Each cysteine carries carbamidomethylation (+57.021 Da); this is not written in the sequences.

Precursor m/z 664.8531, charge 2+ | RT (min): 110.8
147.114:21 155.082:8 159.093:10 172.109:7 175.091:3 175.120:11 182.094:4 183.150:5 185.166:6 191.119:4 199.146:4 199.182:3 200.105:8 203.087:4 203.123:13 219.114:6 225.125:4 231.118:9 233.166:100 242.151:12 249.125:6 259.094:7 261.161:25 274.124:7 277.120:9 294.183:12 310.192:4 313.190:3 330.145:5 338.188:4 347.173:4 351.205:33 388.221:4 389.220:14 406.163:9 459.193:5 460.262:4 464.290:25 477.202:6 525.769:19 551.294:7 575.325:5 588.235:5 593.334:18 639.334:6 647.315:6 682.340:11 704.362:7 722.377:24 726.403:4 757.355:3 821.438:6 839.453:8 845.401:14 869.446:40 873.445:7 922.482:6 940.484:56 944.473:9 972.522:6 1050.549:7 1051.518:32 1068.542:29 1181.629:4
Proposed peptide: FLQAFEELGFK 99%
Molecular formula: C65H93N13O17
Calculated monoisotopic mass: 1327.6812 Da
Mass error: +7.8 ppm
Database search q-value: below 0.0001
Observed mass: 1327.692 Da
Residues the ladder does not order: none
Annotation: y1 = 147.114, QA-CO internal = 172.109, AF-CO internal = 191.119, QA internal = 200.105, AF internal = 219.114, a2 = 233.166, LQ internal = 242.151, FE-CO internal = 249.125, EE internal = 259.094, b2 = 261.161, FE internal = 277.120, y2 = 294.183, LQA internal = 313.190, QAF internal = 347.173, y3 = 351.205, b3 = 389.220, FEE internal = 406.163, b4 = 460.262, y4 = 464.290, AFEE internal = 477.202, y9-H2O^2 = 525.769, y5-H2O = 575.325, y5 = 593.334, y6-H2O = 704.362, y6 = 722.377, y7 = 869.446, y8-H2O = 922.482, y8 = 940.484, y9-NH3 = 1051.518, y9 = 1068.542, y10 = 1181.629

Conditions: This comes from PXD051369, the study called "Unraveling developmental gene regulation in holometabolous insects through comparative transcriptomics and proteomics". Species: Bombyx mori. The protease here was trypsin. Acquired on Orbitrap Exploris 480 with HCD.